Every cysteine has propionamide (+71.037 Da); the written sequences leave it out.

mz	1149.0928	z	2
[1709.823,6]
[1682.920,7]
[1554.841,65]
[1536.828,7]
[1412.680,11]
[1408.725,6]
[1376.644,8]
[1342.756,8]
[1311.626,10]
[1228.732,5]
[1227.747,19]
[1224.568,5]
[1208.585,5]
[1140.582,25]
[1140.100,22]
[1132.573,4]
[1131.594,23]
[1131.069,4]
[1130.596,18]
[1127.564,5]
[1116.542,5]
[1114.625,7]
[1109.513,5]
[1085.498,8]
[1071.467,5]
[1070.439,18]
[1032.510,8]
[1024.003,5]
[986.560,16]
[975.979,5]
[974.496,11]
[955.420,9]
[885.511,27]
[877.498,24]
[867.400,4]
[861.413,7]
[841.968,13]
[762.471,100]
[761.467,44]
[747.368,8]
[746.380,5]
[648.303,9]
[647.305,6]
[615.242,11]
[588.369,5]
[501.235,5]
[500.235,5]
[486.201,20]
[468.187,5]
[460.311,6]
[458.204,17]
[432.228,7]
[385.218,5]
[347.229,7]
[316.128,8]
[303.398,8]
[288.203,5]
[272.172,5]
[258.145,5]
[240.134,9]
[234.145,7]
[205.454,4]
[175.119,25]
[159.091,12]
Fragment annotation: 234.145 = y2, 347.229 = y3, 460.311 = y4, 588.369 = y5, 885.511 = y8, 986.560 = y9, 1114.625 = y10, 1227.747 = y11, 1342.756 = y12, 1554.841 = y14, 1682.920 = y15, 841.968 = y15 2+, 486.201 = b4, 615.242 = b5, 955.420 = b8, 1070.439 = b9, 1311.626 = b11, 1412.680 = b12, 1709.823 = b15, 975.979 = b17 2+, 1032.510 = b18 2+, 1536.828 = y14-H2O, 468.187 = b4-H2O, 647.305 = b11-H2O 2+, 1024.003 = b18-NH3 2+, 458.204 = a4, 1140.100 = precursor-H2O 2+, 1140.582 = precursor-NH3 2+, 240.134 = EK-H2O internal, 258.145 = EK internal, 316.128 = WE internal, 159.091 = immonium W
Shortlist:
  (pyro)-QSTWEKPDDLKTPAEQLLSK - near certain
Elemental formula: C102H161N25O35; Precursor error: +5.4 ppm; Bond coverage: 12 of 19; Protein: Pre-mRNA-processing factor 40 homolog A (PRPF40A, O75400); Residues: 165-184; Residues whose order the peaks leave open: Q1-W4, P7-D8, P13-E15, S19-K20

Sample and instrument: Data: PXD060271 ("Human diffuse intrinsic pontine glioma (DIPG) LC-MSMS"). Sample origin: Homo sapiens. Peptides were generated by digestion with trypsin. Peptides were fragmented with HCD and the spectra were recorded on Q Exactive HF.